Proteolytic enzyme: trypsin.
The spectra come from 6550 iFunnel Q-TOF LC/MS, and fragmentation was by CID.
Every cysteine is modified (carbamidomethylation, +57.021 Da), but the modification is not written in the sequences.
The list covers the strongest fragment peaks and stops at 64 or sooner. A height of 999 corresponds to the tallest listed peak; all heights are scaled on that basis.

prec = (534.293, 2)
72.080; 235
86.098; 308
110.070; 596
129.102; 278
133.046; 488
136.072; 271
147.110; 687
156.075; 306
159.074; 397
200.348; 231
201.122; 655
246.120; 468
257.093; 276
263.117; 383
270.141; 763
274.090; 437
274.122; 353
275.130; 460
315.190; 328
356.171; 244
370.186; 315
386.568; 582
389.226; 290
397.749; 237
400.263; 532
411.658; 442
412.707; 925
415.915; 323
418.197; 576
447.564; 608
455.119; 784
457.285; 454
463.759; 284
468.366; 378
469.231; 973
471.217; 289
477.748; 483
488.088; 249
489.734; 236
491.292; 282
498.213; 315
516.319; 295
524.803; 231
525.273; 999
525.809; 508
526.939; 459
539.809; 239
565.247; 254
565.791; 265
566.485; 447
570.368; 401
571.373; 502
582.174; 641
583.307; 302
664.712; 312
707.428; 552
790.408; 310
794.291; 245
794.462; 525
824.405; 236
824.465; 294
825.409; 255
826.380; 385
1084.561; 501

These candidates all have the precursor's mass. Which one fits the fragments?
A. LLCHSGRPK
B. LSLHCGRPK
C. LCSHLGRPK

Candidate C. Matching the b and y ions to the spectrum gives 6 for A, 7 for B and 11 for C.

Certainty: very high, 99%
Annotated peaks: 147.110 is y1 | 400.263 is y3 | 457.285 is y4 | 570.368 is y5 | 707.428 is y6 | 794.462 is y7 | 477.748 is y8(2+) | 274.122 is b2 | 498.213 is b4 | 824.405 is b7 | 412.707 is b7(2+) | 129.102 is y1-H2O | 389.226 is y7-NH3(2+) | 469.231 is y8-NH3(2+) | 525.273 is parent-H2O(2+) | 86.098 is immonium L/I | 110.070 is immonium H